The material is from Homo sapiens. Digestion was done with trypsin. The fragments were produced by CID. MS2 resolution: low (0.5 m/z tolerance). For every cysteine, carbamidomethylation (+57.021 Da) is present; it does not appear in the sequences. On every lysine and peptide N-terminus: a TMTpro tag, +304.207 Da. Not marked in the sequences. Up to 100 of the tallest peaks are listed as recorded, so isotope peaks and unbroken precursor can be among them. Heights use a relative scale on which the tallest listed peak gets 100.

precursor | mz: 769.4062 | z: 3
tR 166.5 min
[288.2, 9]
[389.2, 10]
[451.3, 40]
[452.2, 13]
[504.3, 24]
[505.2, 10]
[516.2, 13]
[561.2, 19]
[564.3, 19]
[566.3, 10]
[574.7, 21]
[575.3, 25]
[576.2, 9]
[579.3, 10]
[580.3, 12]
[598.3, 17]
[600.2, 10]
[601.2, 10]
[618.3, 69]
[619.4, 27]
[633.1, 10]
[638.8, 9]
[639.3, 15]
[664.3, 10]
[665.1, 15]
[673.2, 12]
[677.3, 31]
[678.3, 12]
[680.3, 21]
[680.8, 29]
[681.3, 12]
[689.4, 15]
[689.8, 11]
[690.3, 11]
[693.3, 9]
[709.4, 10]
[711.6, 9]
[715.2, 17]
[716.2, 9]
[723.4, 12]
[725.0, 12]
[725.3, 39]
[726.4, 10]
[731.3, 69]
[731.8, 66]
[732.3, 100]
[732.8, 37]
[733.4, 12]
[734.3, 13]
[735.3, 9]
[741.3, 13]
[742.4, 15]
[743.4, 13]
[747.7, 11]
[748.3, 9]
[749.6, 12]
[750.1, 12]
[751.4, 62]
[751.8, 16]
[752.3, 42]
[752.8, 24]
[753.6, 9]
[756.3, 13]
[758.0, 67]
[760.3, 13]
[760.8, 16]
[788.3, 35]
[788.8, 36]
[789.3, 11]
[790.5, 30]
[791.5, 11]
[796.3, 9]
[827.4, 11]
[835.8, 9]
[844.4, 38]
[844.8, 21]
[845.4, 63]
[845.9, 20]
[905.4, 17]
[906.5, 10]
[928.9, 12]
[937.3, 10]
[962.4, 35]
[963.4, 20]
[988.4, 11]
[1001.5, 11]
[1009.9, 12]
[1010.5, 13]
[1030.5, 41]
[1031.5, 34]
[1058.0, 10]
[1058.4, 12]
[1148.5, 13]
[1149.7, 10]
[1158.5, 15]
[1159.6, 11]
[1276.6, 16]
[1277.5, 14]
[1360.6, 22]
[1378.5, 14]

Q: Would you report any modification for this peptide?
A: No, none to report.

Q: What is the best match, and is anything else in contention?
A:
#1 GDTVIDGWQWLINDTLR 0.99

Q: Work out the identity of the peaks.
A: 288.2 (y2) | 389.2 (y3) | 504.3 (y4) | 505.2 (y4 iso1) | 516.2 (y8++) | 574.7 (b8++) | 580.3 (y9++) | 601.2 (y5-NH3) | 618.3 (y5) | 619.4 (y5 iso1) | 638.8 (b9++) | 677.3 (b4) | 678.3 (b4 iso1) | 731.3 (y6) | 732.3 (b10++) | 788.8 (b11++) | 790.5 (b5) | 791.5 (b5 iso1) | 827.4 (y7-NH3) | 844.4 (y7) | 845.4 (b12++) | 905.4 (b6) | 906.5 (b6 iso1) | 962.4 (b7) | 963.4 (b7 iso1) | 1030.5 (y8) | 1031.5 (y8 iso1) | 1148.5 (b8) | 1149.7 (b8 iso1) | 1158.5 (y9) | 1159.6 (y9 iso1) | 1276.6 (b9) | 1277.5 (b9 iso1)